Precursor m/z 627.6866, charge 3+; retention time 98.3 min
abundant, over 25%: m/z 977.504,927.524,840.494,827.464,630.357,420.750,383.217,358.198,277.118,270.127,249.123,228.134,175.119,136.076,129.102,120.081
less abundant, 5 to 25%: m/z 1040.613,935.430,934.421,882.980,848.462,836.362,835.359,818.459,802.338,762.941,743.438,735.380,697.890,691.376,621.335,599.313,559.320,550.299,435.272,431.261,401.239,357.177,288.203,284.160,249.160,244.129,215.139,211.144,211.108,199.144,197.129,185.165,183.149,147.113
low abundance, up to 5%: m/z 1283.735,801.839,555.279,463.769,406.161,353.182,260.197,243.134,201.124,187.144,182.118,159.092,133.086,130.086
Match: VQELQDKLSPLAQE[Methyl]LR [90%]
Theoretical neutral mass: 1880.0367 Da | Precursor error: +0.7 ppm | Explained intensity: 40% | Backbone bonds with an ion: 12 of 15 | Protein: Apolipoprotein A-I (APOA1, P15497) | Residues: 157-172 | Organism: Bos taurus | Precursor neutral mass: 1880.038 Da
Peak labels:
m/z 175.119: y1
m/z 288.203: y2
m/z 431.261: y3
m/z 559.320: y4
m/z 630.357: y5
m/z 743.438: y6
m/z 840.494: y7
m/z 420.750: y7(2+)
m/z 927.524: y8
m/z 1040.613: y9
m/z 1283.735: y11
m/z 762.941: y13(2+)
m/z 827.464: y14(2+)
m/z 228.134: b2
m/z 357.177: b3
m/z 697.890: y12-NH3(2+)
m/z 818.459: y14-H2O(2+)
m/z 882.980: y15-NH3(2+)
m/z 211.108: b2-NH3

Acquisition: The sample was taken from Homo sapiens. Recorded for this sample: strain: LX-2; material: hepatic stellate cell lysate (in vitro labeling); comparison: 20 µM DP-PT probe versus 20 µM DP-PT probe plus 100 µM DP. Enzyme: trypsin. MS instrument: Q Exactive | fragmentation: HCD.